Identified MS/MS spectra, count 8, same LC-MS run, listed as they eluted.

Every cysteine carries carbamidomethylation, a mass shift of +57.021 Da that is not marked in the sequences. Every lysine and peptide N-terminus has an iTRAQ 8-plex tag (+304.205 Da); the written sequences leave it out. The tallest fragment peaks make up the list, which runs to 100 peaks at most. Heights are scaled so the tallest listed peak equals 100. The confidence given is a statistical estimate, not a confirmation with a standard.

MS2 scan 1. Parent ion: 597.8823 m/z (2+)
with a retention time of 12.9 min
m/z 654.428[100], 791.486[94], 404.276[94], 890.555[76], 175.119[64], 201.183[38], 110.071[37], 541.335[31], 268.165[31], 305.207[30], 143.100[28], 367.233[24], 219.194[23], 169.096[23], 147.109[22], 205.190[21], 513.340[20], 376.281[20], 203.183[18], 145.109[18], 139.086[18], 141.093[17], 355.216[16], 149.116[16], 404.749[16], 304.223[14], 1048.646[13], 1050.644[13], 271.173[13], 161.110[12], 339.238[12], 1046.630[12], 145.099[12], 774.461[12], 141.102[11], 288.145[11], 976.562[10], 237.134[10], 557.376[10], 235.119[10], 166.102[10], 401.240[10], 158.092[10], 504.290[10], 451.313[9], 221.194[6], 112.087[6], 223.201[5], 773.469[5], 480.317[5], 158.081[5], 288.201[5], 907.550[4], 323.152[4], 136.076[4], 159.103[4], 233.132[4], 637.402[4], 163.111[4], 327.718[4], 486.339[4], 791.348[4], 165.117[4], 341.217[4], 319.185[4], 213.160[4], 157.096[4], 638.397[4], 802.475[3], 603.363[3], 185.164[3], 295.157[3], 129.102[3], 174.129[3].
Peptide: VHPAVVIR
ID confidence: secure, 99%
Other possibilities: none in contention
Precursor neutral mass: 1193.750 Da
Identified fragments:
| m/z | ion |
|---|---|
| 654.428 | y6 |
| 791.486 | y7 |
| 404.276 | b1 |
| 175.119 | y1 |
| 110.071 | imm H |
| 541.335 | b2 |
| 268.165 | int(PAV) |
| 367.233 | int(PAVV) |
| 169.096 | int(PA) |
| 513.340 | a2 |
| 376.281 | a1 |
| 355.216 | b4^2 |
| 404.749 | b5^2 |
| 271.173 | y2-17 |
| 774.461 | y7-17 |
| 141.102 | int(PA-28) |
| 557.376 | y5 |
| 235.119 | int(HP) |
| 158.092 | y1-17 |
| 112.087 | imm R-17 |
| 480.317 | int(PAVVI) |
| 288.201 | y2 |
| 907.550 | b6 |
| 637.402 | y6-17 |
| 327.718 | y6^2 |
| 486.339 | y4 |
| 213.160 | int(VI) |
| 638.397 | b3 |
| 185.164 | int(VI-28) |

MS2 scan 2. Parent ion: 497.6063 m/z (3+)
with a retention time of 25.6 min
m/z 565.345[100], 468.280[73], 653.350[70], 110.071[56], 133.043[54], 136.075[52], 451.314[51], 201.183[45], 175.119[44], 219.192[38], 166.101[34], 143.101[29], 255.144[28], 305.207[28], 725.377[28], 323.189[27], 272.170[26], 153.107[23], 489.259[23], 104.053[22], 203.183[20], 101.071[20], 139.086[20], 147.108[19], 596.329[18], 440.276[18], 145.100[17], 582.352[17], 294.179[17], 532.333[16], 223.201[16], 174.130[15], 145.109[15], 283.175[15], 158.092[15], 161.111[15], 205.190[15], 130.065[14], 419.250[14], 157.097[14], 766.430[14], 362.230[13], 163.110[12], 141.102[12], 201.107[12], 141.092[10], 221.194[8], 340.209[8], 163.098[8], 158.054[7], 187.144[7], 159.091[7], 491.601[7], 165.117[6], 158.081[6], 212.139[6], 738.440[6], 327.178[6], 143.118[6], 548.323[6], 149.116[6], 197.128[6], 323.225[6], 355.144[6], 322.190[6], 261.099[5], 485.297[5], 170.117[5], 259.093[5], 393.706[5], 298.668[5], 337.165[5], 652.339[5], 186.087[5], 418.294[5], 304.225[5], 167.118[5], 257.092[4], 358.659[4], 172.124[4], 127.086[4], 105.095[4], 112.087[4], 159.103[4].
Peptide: YQGLCPPVPR
ID confidence: secure, 99%
Other possibilities: none in contention
Precursor neutral mass: 1489.797 Da
Identified fragments:
| m/z | ion |
|---|---|
| 565.345 | y5 |
| 468.280 | b1 |
| 653.350 | b3 |
| 133.043 | imm C(cam) |
| 136.075 | imm Y |
| 175.119 | y1 |
| 255.144 | y2-17 |
| 725.377 | y6 |
| 272.170 | y2 |
| 101.071 | imm Q |
| 596.329 | b2 |
| 440.276 | a1 |
| 294.179 | int(PPV) |
| 283.175 | y5^2 |
| 158.092 | y1-17 |
| 766.430 | b4 |
| 491.601 | parent-18^3 |
| 738.440 | a4 |
| 548.323 | y5-17 |
| 355.144 | int(CPP) |
| 112.087 | imm R-17 |

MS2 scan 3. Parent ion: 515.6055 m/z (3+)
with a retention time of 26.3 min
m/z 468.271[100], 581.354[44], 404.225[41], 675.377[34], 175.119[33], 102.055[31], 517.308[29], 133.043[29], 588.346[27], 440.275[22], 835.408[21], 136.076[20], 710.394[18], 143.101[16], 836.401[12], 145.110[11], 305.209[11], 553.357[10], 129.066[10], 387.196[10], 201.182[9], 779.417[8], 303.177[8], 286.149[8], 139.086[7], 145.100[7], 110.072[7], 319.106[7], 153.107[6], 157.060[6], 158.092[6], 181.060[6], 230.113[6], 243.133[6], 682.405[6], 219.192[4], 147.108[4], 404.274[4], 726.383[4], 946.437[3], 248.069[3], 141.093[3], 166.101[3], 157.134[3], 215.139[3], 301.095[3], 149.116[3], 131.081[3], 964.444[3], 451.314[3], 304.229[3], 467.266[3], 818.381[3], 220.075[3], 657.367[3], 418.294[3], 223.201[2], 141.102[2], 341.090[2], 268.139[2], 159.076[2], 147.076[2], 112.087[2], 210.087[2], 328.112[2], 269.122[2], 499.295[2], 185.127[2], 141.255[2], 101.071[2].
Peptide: YLECSALTQR
ID confidence: secure, 99%
Other possibilities: none in contention
Precursor neutral mass: 1543.795 Da
Identified fragments:
| m/z | ion |
|---|---|
| 468.271 | b1 |
| 581.354 | b2 |
| 404.225 | y3 |
| 675.377 | y6 |
| 175.119 | y1 |
| 102.055 | imm E |
| 517.308 | y4 |
| 133.043 | imm C(cam) |
| 588.346 | y5 |
| 440.275 | a1 |
| 835.408 | y7 |
| 136.076 | imm Y |
| 710.394 | b3 |
| 305.209 | whole tag |
| 387.196 | y3-17 |
| 303.177 | y2 |
| 286.149 | y2-17 |
| 319.106 | int(CSA) |
| 158.092 | y1-17 |
| 230.113 | int(TQ) |
| 243.133 | int(LE) |
| 682.405 | a3 |
| 946.437 | y8-18 |
| 248.069 | int(CS) |
| 157.134 | int(AL-28) |
| 215.139 | int(LT) |
| 301.095 | int(CSA-18) |
| 131.081 | int(SA-28) |
| 964.444 | y8 |
| 818.381 | y7-17 |
| 220.075 | int(CS-28) |
| 657.367 | y6-18 |
| 159.076 | int(SA) |
| 112.087 | imm R-17 |
| 499.295 | y4-18 |
| 185.127 | int(AL) |
| 101.071 | imm Q |

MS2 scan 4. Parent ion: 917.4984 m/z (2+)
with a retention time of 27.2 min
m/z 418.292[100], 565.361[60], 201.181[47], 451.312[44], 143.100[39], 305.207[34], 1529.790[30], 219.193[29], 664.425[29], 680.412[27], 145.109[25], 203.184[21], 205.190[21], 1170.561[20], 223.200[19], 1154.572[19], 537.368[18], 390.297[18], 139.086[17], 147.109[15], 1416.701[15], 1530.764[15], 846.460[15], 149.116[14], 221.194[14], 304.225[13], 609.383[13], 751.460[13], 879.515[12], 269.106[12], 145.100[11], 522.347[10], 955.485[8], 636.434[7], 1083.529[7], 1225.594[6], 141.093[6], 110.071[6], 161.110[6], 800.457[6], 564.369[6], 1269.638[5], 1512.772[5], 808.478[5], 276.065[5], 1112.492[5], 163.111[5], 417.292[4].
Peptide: LFVSGACDASAK
ID confidence: secure, 99%
Other possibilities: none in contention
Precursor neutral mass: 1832.982 Da
Identified fragments:
| m/z | ion |
|---|---|
| 418.292 | b1 |
| 565.361 | b2 |
| 451.312 | y1 |
| 305.207 | whole tag |
| 664.425 | b3 |
| 680.412 | y4 |
| 1170.561 | y9 |
| 1154.572 | b8 |
| 537.368 | a2 |
| 390.297 | a1 |
| 1416.701 | y11 |
| 609.383 | y3 |
| 751.460 | b4 |
| 879.515 | b6 |
| 522.347 | y2 |
| 955.485 | y6 |
| 636.434 | a3 |
| 1083.529 | y8 |
| 1225.594 | b9 |
| 1269.638 | y10 |
| 808.478 | b5 |

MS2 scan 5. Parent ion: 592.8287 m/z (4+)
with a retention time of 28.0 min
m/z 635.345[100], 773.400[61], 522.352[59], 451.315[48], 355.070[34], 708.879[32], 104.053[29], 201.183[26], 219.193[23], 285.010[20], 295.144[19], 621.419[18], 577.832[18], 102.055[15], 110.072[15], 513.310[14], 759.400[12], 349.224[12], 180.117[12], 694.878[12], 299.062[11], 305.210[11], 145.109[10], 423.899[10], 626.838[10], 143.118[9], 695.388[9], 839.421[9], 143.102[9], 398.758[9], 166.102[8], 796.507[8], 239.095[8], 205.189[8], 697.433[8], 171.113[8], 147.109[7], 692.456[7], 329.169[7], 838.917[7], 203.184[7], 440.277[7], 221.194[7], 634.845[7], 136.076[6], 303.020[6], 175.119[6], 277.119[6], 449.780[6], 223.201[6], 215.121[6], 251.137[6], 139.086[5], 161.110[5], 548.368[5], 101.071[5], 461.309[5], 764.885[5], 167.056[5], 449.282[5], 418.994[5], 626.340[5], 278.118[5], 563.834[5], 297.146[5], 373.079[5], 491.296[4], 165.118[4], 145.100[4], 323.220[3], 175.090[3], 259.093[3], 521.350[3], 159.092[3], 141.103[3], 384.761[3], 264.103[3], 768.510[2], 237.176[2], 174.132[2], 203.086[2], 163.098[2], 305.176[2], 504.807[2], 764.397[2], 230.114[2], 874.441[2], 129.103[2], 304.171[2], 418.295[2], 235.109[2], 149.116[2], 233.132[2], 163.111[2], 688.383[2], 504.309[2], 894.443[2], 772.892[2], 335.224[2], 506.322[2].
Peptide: RVHVTQEDFEMAVAK
ID confidence: secure, 99%
Other possibilities: none in contention
Precursor neutral mass: 2367.286 Da
Identified fragments:
| m/z | ion |
|---|---|
| 635.345 | b8^2 |
| 773.400 | b10^2 |
| 522.352 | y2 |
| 451.315 | y1 |
| 708.879 | b9^2 |
| 104.053 | imm M |
| 621.419 | y3 |
| 577.832 | b7^2 |
| 102.055 | imm E |
| 110.072 | imm H |
| 513.310 | b6^2 |
| 349.224 | b3^2 |
| 305.210 | whole tag |
| 423.899 | b8^3 |
| 626.838 | b8-17^2 |
| 143.118 | int(AV-28) |
| 839.421 | b11^2 iso1 |
| 398.758 | b4^2 |
| 796.507 | b4 |
| 697.433 | b3 |
| 171.113 | int(AV) |
| 692.456 | y4 |
| 838.917 | b11^2 |
| 440.277 | b5-18^2 |
| 277.119 | int(FE) |
| 101.071 | imm Q |
| 461.309 | b1 |
| 764.885 | b10-17^2 |
| 449.282 | b5^2 |
| 626.340 | b8-18^2 |
| 175.090 | int(MA-28) |
| 768.510 | a4 |
| 203.086 | int(MA) |
| 504.807 | b6-18^2 iso1 |
| 764.397 | b10-18^2 |
| 230.114 | int(TQ) |
| 874.441 | b12^2 |
| 504.309 | b6-18^2 |

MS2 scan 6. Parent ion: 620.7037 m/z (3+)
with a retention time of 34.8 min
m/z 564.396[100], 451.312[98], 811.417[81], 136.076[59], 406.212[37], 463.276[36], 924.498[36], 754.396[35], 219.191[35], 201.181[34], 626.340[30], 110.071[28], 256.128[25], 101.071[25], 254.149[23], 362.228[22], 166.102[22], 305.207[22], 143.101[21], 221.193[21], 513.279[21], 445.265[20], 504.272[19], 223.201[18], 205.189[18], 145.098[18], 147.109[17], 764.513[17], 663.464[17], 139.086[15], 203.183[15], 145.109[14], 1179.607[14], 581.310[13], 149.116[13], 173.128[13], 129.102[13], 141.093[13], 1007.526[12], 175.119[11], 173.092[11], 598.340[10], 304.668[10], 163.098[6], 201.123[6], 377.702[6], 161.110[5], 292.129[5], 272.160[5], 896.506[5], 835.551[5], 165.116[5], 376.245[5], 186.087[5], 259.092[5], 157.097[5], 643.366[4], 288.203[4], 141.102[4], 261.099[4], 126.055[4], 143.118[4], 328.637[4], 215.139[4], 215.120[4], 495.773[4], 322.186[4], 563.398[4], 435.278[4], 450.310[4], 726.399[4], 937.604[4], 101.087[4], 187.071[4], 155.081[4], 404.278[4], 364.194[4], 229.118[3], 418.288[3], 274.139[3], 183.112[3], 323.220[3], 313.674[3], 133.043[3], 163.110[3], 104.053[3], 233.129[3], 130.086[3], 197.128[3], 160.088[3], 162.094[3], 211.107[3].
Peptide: GTYQGLTATVLK
ID confidence: secure, 99%
Other possibilities: none in contention
Precursor neutral mass: 1859.089 Da
Identified fragments:
| m/z | ion |
|---|---|
| 564.396 | y2 |
| 451.312 | y1 |
| 811.417 | b5 |
| 136.076 | imm Y |
| 463.276 | b2 |
| 924.498 | b6 |
| 754.396 | b4 |
| 626.340 | b3 |
| 256.128 | int(TAT-18) |
| 101.071 | imm Q |
| 254.149 | int(GLT-18) |
| 362.228 | b1 |
| 305.207 | whole tag |
| 445.265 | b2-18 |
| 764.513 | y4 |
| 663.464 | y3 |
| 1179.607 | b9-18 |
| 173.128 | int(TV-28) |
| 1007.526 | b7-18 |
| 173.092 | int(TA) |
| 598.340 | a3 |
| 201.123 | int(TV) |
| 292.129 | int(YQ) |
| 272.160 | int(GLT) |
| 896.506 | a6 |
| 835.551 | y5 |
| 186.087 | int(QG) |
| 215.139 | int(LT) |
| 435.278 | a2 |
| 726.399 | a4 |
| 155.081 | int(TA-18) |
| 274.139 | int(TAT) |
| 183.112 | int(TV-18) |
| 197.128 | int(LT-18) |

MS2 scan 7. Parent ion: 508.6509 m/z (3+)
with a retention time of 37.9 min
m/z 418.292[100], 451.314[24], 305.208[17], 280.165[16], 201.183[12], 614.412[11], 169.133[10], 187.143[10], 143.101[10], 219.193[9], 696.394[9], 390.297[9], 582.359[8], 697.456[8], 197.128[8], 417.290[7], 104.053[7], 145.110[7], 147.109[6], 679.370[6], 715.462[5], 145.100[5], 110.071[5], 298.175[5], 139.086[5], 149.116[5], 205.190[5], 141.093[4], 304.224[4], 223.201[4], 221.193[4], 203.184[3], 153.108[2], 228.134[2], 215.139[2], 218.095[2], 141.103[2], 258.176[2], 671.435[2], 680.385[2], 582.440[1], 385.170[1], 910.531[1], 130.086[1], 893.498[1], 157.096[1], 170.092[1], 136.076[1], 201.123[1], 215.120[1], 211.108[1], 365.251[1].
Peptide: IPVTLNMK
ID confidence: probable, 90%
Other possibilities: none in contention
Precursor neutral mass: 1522.931 Da
Identified fragments:
| m/z | ion |
|---|---|
| 418.292 | b1 |
| 451.314 | y1 |
| 305.208 | whole tag |
| 280.165 | int(PVT-18) |
| 614.412 | b3 |
| 169.133 | int(PV-28) |
| 187.143 | int(TL-28) |
| 696.394 | y3 |
| 390.297 | a1 |
| 582.359 | y2 |
| 197.128 | int(PV) |
| 104.053 | imm M |
| 679.370 | y3-17 |
| 715.462 | b4 |
| 298.175 | int(PVT) |
| 228.134 | int(LN) |
| 215.139 | int(TL) |
| 910.531 | y5 |
| 893.498 | y5-17 |
| 201.123 | int(VT) |

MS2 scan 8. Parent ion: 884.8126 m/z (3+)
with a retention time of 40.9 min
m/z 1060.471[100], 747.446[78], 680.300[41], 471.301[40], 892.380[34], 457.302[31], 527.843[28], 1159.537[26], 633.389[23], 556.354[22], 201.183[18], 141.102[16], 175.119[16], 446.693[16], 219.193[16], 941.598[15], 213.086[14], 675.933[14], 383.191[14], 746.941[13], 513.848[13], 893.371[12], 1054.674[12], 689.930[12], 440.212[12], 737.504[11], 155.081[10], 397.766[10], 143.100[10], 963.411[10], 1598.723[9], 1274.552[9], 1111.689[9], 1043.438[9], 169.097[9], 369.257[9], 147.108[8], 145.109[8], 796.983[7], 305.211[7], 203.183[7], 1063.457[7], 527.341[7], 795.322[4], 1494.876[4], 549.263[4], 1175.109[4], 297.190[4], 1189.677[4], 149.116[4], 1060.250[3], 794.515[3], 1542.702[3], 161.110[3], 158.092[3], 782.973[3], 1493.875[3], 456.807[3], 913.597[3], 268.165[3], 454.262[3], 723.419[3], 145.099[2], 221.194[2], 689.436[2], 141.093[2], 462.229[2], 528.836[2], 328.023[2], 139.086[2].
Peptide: KGFIGPGIDVPAPDMSTGER
ID confidence: secure, 99%
Other possibilities: none in contention
Precursor neutral mass: 2651.416 Da
Identified fragments:
| m/z | ion |
|---|---|
| 1060.471 | y10 |
| 747.446 | b9^2 |
| 680.300 | y6 |
| 471.301 | b3^2 |
| 892.380 | y8 |
| 527.843 | b4^2 |
| 1159.537 | y11 |
| 633.389 | b7^2 |
| 556.354 | b5^2 |
| 141.102 | int(PA-28) |
| 175.119 | y1 |
| 446.693 | y8^2 |
| 941.598 | b3 |
| 213.086 | int(PD) |
| 383.191 | int(PGID) |
| 1054.674 | b4 |
| 689.930 | b8^2 |
| 737.504 | b1 |
| 155.081 | int(GP) |
| 397.766 | b2^2 |
| 963.411 | y9 |
| 1598.723 | y16 |
| 1274.552 | y12 |
| 1111.689 | b5 |
| 1043.438 | y10-17 |
| 169.097 | int(PA) |
| 369.257 | b1^2 |
| 796.983 | b10^2 |
| 305.211 | whole tag |
| 795.322 | y7 |
| 1494.876 | b9 iso1 |
| 549.263 | y5 |
| 1175.109 | b18^2 |
| 794.515 | b2 |
| 158.092 | y1-17 |
| 1493.875 | b9 |
| 913.597 | a3 |
| 268.165 | int(IGP) |
| 462.229 | y4 |

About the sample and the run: Digestion was done with trypsin. MS/MS acquired on Q Exactive.